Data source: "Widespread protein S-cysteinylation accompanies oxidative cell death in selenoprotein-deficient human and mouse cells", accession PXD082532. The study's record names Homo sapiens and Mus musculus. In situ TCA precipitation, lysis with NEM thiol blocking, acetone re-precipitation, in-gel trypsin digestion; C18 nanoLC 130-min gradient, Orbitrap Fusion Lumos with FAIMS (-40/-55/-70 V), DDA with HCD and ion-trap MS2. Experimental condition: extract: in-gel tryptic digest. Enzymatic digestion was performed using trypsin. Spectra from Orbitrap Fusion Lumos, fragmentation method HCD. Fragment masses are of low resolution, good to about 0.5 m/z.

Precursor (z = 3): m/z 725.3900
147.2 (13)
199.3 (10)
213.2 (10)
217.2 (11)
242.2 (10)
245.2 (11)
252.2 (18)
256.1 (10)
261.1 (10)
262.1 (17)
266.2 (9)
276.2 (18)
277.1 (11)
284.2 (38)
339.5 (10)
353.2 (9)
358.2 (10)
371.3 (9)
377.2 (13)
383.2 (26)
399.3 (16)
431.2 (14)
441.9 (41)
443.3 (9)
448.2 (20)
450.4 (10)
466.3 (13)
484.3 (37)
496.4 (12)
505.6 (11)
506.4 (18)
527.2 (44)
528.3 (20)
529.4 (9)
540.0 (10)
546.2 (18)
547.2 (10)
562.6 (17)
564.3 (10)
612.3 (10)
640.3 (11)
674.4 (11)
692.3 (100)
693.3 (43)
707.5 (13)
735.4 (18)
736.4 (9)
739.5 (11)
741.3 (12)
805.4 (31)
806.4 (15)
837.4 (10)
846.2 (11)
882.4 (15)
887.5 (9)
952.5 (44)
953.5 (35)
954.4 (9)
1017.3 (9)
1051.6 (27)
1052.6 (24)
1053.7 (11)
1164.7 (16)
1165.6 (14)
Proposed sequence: [Acetyl]-IQVTPPGFQLVFLPFADDK [85%]
Mods: acetylation on the N-terminus; Calculated mass: 2173.1459 Da; Mass error: +1.0 ppm; Explained intensity: 54%; Bond coverage: 14 of 18; Source protein: X-ray repair cross-complementing protein 6 (XRCC6, P12956); Organism: Homo sapiens; Order not fixed by the main ion series: I1-Q2, P5-G7, P14-F15
Fragment matches: 692.3 y6, 952.5 y8, 693.3 y6 13C, 441.9 b8(2+), 284.2 b2, 484.3 b4, 805.4 y7, 1051.6 y9, 383.2 b3, 448.2 y4, 735.4 b7, 562.6 b10(2+), 262.1 y2, 1164.7 y10, 882.4 b8, 806.4 y7 13C, 431.2 y4-NH3, 1165.6 y10 13C, 377.2 y3, 147.2 y1, 846.2 y15(2+), 612.3 b11(2+), 256.1 a2, 564.3 b5-NH3, 736.4 b7 13C